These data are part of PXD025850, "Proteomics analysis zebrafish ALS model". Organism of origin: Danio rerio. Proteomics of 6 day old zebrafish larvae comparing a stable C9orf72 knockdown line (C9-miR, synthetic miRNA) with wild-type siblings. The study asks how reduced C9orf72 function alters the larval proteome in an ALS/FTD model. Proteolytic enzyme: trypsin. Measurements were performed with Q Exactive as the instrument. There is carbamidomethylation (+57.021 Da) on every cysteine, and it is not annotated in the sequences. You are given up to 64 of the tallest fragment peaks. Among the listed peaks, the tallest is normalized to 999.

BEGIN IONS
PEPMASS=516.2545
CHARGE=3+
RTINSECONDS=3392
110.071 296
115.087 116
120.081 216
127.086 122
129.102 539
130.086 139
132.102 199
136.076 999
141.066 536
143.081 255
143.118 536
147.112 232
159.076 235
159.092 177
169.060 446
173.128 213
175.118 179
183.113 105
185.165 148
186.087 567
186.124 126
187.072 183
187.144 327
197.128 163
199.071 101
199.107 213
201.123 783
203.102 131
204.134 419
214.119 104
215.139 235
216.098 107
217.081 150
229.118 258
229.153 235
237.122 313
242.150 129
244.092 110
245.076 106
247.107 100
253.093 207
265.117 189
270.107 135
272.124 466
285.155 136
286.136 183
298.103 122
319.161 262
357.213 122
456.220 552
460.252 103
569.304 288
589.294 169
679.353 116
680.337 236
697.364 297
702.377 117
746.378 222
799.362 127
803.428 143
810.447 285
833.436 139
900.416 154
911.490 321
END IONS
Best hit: ANEGTYTIQIHDGK
Chance of being right: 0.99
Modified residues: none | Molecular formula: C66H103N19O24 | Theoretical neutral mass: 1545.7423 Da | Mass error: -0.4 ppm | Matched intensity: 41% | Backbone bonds with an ion: 9 of 13 | Source protein: Myomesin 2a (myom2a, E7EYE1) | Measured neutral mass: 1545.742 Da | Stretches of unproven order: A1-N2, E3-Y6
What each peak is:
136.08 immonium Y
186.09 b2
456.22 y4
129.10 y1-18
169.06 b2-17
204.13 y2
911.49 y8
697.36 y6
110.07 immonium H
569.30 y5
810.45 y7
319.16 y3
680.34 y6-17
147.11 y1
130.09 y1-17
285.16 y5^2+
186.12 y2-18
298.10 b3-17
679.35 y6-18